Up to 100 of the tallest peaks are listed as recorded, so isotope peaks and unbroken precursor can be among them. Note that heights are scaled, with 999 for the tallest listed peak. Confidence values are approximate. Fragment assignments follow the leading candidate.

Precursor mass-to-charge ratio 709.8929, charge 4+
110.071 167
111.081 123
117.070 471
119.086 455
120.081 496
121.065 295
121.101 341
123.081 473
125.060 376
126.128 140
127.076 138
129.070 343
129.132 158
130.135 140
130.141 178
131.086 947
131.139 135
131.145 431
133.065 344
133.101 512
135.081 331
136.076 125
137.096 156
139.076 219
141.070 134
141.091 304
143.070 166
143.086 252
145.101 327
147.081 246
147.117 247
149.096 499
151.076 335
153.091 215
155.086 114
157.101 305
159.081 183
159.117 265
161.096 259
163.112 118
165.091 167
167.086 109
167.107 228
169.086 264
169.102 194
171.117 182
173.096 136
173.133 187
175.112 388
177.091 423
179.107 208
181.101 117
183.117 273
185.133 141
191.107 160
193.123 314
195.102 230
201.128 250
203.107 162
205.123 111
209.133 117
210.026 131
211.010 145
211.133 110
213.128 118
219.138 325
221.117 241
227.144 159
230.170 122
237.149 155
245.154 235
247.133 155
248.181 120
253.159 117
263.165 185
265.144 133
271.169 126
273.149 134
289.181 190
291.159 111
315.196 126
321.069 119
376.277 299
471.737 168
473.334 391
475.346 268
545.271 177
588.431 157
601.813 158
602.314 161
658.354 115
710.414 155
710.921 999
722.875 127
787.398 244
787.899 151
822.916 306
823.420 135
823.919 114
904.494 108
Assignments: 110.071 -> imm(H), 120.081 -> imm(F), 126.128 -> reporter ion, 129.132 -> reporter ion, 130.135 -> reporter ion, 130.141 -> reporter ion, 131.139 -> reporter ion, 131.145 -> reporter ion, 230.170 -> whole tag, 376.277 -> y1, 471.737 -> b6++, 475.346 -> y2, 545.271 -> b7++, 588.431 -> y3, 601.813 -> b8++, 602.314 -> b3-H2O, 658.354 -> b9++, 722.875 -> b10++, 787.398 -> b11++, 787.899 -> b11++ M+1, 822.916 -> b12++, 823.420 -> b12++ M+1, 823.919 -> b12++ M+2
Match: (tmt)-EFNGQHFILEEAITGDFALVK(tmt) 90%
Modifications: a TMT 6/10/11-plex tag on the N-terminus and a TMT 6/10/11-plex tag on K21 | Error: +7.5 ppm | Share of listed intensity explained: 20% | Bonds covered: 10 of 20 | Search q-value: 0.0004 | Species: Mus musculus

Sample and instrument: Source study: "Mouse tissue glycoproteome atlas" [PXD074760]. Organism(s): Mus musculus. The sample: strain: C57BL/6N; material: small intestine; extract: glycopeptide enriched (ZIC-HILIC); sex: 5 male and 5 female mice plus pooled reference in one TMT set. Cleavage enzyme: trypsin. The instrument was Orbitrap Exploris 240, and the fragmentation method was HCD.